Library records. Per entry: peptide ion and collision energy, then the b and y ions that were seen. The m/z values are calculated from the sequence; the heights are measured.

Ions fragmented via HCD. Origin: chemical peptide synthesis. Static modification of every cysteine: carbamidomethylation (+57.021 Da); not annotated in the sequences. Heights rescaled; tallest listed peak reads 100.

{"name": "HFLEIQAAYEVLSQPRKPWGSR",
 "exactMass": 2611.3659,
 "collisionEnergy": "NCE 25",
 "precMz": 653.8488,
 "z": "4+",
 "ions": {"175.119": [3, "y1"], "285.135": [6, "b2"], "320.676": [8, "b5++"], "384.706": [48, "b6++"], "420.224": [67, "b7++"], "437.914": [2, "y11+++"], "455.743": [26, "b8++"], "470.937": [4, "y12+++"], "492.280": [11, "y8++"], "513.951": [6, "y13+++"], "527.261": [23, "b4"], "537.274": [11, "b9++"], "556.310": [8, "y9++"], "568.306": [28, "y14+++"], "591.985": [13, "y15+++"], "599.826": [34, "y10++"], "601.796": [9, "b10++"], "602.305": [11, "y5"], "615.664": [10, "y16+++"], "640.345": [29, "b5"], "651.330": [9, "b11++"], "656.368": [60, "y11++"], "705.902": [61, "y12++"], "707.872": [3, "b12++"], "730.399": [6, "y6"], "751.388": [5, "b13++"], "765.408": [26, "b19+++"], "768.404": [21, "b6"], "770.423": [76, "y13++"], "776.753": [4, "y20+++"], "815.417": [2, "b14++"], "825.776": [2, "y21+++"], "851.955": [100, "y14++"], "887.473": [38, "y15++"], "910.478": [31, "b8"], "922.992": [29, "y16++"], "987.021": [4, "y17++"], "1073.542": [4, "b9"], "1202.584": [7, "b10"], "1301.652": [2, "b11"]}}

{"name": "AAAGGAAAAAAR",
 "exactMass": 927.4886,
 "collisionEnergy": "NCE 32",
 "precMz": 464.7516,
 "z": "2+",
 "ions": {"143.081": [64, "b2"], "175.119": [29, "y1"], "214.119": [12, "b3"], "246.156": [4, "y2"], "271.140": [3, "b4"], "317.193": [6, "y3"], "328.162": [16, "b5"], "388.230": [26, "y4"], "399.199": [10, "b6"], "459.267": [49, "y5"], "470.236": [6, "b7"], "530.305": [76, "y6"], "601.342": [24, "y7"], "658.363": [39, "y8"], "715.385": [100, "y9"], "786.422": [60, "y10"]}}

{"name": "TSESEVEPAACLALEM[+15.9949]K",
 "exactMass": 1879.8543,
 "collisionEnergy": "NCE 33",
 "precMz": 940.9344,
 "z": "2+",
 "ions": {"147.113": [7, "y1"], "189.087": [30, "b2"], "294.148": [23, "y2"], "318.130": [22, "b3"], "405.162": [26, "b4"], "423.191": [15, "y3"], "534.204": [25, "b5"], "536.275": [30, "y4"], "560.280": [11, "y10++"], "607.312": [17, "y5"], "633.273": [14, "b6"], "720.396": [12, "y6"], "880.427": [21, "y7"], "1119.554": [100, "y10"], "1248.596": [32, "y11"], "1347.665": [14, "y12"]}}

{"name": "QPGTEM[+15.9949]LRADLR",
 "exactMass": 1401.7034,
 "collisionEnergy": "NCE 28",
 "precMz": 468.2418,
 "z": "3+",
 "ions": {"175.119": [3, "y1"], "288.203": [100, "y2"], "372.230": [7, "y6++"], "445.747": [16, "y7++"], "510.269": [40, "y8++"], "560.793": [7, "y9++"], "589.303": [75, "y10++"], "637.830": [3, "y11++"]}}

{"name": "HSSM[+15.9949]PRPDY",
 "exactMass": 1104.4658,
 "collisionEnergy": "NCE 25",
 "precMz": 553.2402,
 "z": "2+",
 "ions": {"225.098": [79, "b2"], "394.161": [8, "y3"], "459.166": [17, "b4"], "462.703": [71, "b8++"], "647.315": [30, "y5"], "712.320": [7, "b6"], "794.350": [10, "y6"], "881.382": [91, "y7"], "968.414": [100, "y8"]}}

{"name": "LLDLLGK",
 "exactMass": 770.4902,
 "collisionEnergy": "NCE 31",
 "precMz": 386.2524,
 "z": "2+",
 "ions": {"147.113": [19, "y1"], "204.134": [100, "y2"], "227.175": [16, "b2"], "317.218": [58, "y3"], "342.202": [42, "b3"], "430.302": [28, "y4"], "455.286": [2, "b4"], "545.329": [73, "y5"], "658.413": [45, "y6"]}}

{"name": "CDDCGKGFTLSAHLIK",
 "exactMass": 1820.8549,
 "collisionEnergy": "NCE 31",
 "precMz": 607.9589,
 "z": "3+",
 "ions": {"147.113": [57, "y1"], "187.144": [8, "y3++"], "260.197": [32, "y2"], "276.065": [27, "b2"], "373.281": [4, "y3"], "391.092": [19, "b3"], "391.250": [7, "y7++"], "510.340": [20, "y4"], "581.377": [18, "y5"], "636.377": [17, "y12++"], "668.409": [100, "y6"], "716.392": [20, "y13++"], "725.298": [24, "b13++"], "773.906": [62, "y14++"], "781.493": [52, "y7"], "781.840": [22, "b14++"], "793.260": [6, "b7"], "831.419": [33, "y15++"], "838.382": [7, "b15++"], "882.541": [29, "y8"], "940.329": [9, "b8"], "1041.376": [7, "b9"], "1086.631": [25, "y10"]}}

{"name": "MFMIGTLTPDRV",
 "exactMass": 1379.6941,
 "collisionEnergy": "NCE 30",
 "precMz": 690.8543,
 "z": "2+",
 "ions": {"118.086": [2, "y1"], "274.187": [9, "y2"], "279.116": [84, "b2"], "389.214": [2, "y3"], "410.157": [49, "b3"], "486.267": [25, "y4"], "523.241": [3, "b4"], "587.315": [32, "y5"], "700.399": [18, "y6"], "801.446": [22, "y7"], "858.468": [100, "y8"], "971.552": [35, "y9"], "1102.593": [25, "y10"], "1249.661": [4, "y11"]}}

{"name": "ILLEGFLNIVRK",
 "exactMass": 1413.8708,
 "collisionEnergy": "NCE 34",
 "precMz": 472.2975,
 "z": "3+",
 "ions": {"147.113": [13, "y1"], "227.175": [87, "b2"], "303.214": [21, "y2"], "371.750": [15, "y6++"], "402.282": [38, "y3"], "445.285": [8, "y7++"], "473.795": [57, "y8++"], "515.366": [32, "y4"], "538.317": [54, "y9++"], "594.859": [82, "y10++"], "629.409": [98, "y5"], "651.401": [24, "y11++"], "742.493": [61, "y6"], "889.562": [16, "y7"], "946.583": [100, "y8"], "1075.626": [55, "y9"], "1188.710": [4, "y10"]}}

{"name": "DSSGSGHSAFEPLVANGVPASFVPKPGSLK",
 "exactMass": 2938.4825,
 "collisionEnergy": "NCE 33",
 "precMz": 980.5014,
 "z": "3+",
 "ions": {"147.113": [7, "y1"], "501.303": [30, "y5"], "530.313": [4, "y10++"], "531.710": [5, "b11++"], "580.236": [28, "b12++"], "614.358": [32, "y12++"], "628.232": [4, "b7"], "636.778": [21, "b13++"], "686.312": [18, "b14++"], "721.831": [10, "b15++"], "726.451": [64, "y7"], "786.301": [8, "b9"], "807.363": [39, "b17++"], "825.519": [7, "y8"], "933.370": [18, "b10"], "972.588": [7, "y9"], "1059.620": [11, "y10"], "1062.412": [49, "b11"], "1130.657": [3, "y11"], "1227.710": [100, "y12"], "1272.549": [25, "b13"], "1371.618": [14, "b14"], "1442.655": [5, "b15"], "1568.880": [4, "y16"], "1712.787": [7, "b18"]}}

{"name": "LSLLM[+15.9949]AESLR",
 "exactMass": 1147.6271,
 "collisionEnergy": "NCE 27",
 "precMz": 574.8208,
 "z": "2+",
 "ions": {"175.119": [6, "y1"], "201.123": [25, "b2"], "288.203": [3, "y2"], "314.207": [29, "b3"], "361.679": [10, "y6++"], "375.235": [16, "y3"], "418.221": [32, "y7++"], "427.292": [9, "b4"], "474.763": [41, "y8++"], "504.278": [19, "y4"], "518.279": [14, "y9++"], "574.327": [9, "b5"], "575.315": [87, "y5"], "645.364": [2, "b6"], "722.350": [100, "y6"], "774.407": [2, "b7"], "835.434": [63, "y7"], "861.439": [1, "b8"], "948.518": [25, "y8"], "1035.550": [21, "y9"]}}

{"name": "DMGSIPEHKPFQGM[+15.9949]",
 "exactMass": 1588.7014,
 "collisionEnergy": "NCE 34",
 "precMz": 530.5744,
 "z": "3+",
 "ions": {"166.053": [52, "y1"], "223.075": [15, "y2"], "247.075": [19, "b2"], "304.096": [4, "b3"], "351.133": [6, "y3"], "430.708": [12, "y7++"], "543.755": [100, "y9++"], "595.254": [25, "y5"], "600.298": [8, "y10++"], "672.324": [37, "y12++"], "723.349": [10, "y6"], "860.408": [10, "y7"], "989.451": [5, "y8"], "1086.504": [25, "y9"]}}

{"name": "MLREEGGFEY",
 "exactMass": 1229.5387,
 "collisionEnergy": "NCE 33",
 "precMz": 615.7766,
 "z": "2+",
 "ions": {"182.081": [90, "y1"], "245.132": [3, "b2"], "311.124": [6, "y2"], "330.163": [1, "b5++"], "358.673": [1, "b6++"], "387.184": [3, "b7++"], "401.233": [8, "b3"], "458.192": [1, "y3"], "460.718": [1, "b8++"], "525.240": [1, "b9++"], "530.276": [6, "b4"], "659.318": [21, "b5"], "716.340": [12, "b6"], "773.361": [94, "b7"], "920.429": [100, "b8"], "986.421": [8, "y8"], "1049.472": [73, "b9"], "1099.505": [4, "y9"]}}